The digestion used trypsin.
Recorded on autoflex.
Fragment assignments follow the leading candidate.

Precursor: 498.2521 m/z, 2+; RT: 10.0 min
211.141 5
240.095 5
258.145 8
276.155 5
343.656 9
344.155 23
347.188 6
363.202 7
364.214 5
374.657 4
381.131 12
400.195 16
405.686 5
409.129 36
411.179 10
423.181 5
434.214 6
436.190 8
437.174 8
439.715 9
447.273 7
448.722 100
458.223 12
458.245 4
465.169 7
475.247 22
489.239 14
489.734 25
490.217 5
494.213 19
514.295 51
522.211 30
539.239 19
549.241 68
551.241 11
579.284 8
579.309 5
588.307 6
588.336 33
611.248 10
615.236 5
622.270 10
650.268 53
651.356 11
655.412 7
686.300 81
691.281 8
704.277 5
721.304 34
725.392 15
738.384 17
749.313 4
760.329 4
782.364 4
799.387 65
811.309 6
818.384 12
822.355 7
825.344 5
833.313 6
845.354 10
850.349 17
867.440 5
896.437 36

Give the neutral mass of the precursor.
With 1.00728 as the proton mass, (m/z − 1.00728) × 2 = 994.490 Da.

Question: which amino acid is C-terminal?
Arginine (R).

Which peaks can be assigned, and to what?
m/z 549.241: y4
m/z 686.300: y5
m/z 343.656: y5++
m/z 799.387: y6
m/z 400.195: y6++
m/z 896.437: y7
m/z 448.722: y7++
m/z 447.273: b4
m/z 782.364: y6-NH3
m/z 439.715: y7-H2O++
m/z 411.179: internal-LHC[+57.0215]

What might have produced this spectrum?
VPLHC[+57.0215]VDR (fairly confident)

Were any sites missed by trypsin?
No missed cleavages.